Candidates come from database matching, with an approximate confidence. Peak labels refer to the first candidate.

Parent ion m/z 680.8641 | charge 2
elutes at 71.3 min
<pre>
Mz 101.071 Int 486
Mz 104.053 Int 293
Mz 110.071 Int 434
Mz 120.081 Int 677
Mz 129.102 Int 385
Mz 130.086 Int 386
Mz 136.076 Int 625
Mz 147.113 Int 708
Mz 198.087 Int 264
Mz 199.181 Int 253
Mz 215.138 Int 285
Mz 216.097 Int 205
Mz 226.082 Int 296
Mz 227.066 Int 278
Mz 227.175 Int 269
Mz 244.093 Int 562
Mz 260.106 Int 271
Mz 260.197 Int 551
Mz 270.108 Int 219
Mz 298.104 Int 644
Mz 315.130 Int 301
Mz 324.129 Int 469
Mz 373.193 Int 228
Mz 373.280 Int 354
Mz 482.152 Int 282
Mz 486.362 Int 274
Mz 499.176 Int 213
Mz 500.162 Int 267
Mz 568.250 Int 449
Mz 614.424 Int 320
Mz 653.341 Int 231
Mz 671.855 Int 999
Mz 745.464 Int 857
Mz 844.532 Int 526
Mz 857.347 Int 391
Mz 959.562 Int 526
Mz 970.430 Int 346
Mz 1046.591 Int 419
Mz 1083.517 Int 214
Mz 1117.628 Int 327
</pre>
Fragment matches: 147.113 y1 +K, 260.197 y2 +L, 373.280 y3 +L, 486.362 y4 +L, 614.424 y5 +Q, 745.464 y6 +M, 844.532 y7 +V, 959.562 y8 +N[Deamidated], 1046.591 y9 +S, 1117.628 y10 +A, 244.093 b2 +QD, 315.130 b3 +A, 129.102 y1-H2O, 130.086 y1-NH3, 226.082 b2-H2O, 227.066 b2-NH3, 298.104 b3-NH3, 499.176 b5-H2O, 500.162 b5-NH3, 857.347 b8-H2O, 970.430 b9-H2O, 1083.517 b10-H2O, 101.071 a1, 216.097 a2, 671.855 parent-H2O^2, 199.181 internal-LL-CO, 227.175 internal-LL, 260.106 internal-MQ, 373.193 internal-MQL, 104.053 imm. M
Proposed peptides:
  QDASN[Deamidated]VMQLLLK - 0.99
Modifications: deamidation on N5; Error: +5.0 ppm; Explained intensity: 76%; Protein: Ran-binding protein 6 (RANBP6, O60518); Residues: 583-594; Taxon: Homo sapiens; Observed mass: 1359.714 Da; Order not fixed by the main ion series: Q1-D2

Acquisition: organism=Homo sapiens. Sample details: strain: HCA2-hTert; material: primary fibroblasts; genotype: ATG7 knockout; treatment: heavy SILAC labeling (13C6 Arg, 13C6 Lys); time: 4 days of labeling; medium: SILAC MEM with 15% dialyzed FBS; setting: confluent quiescent culture. For these spectra the fragmentation method was HCD.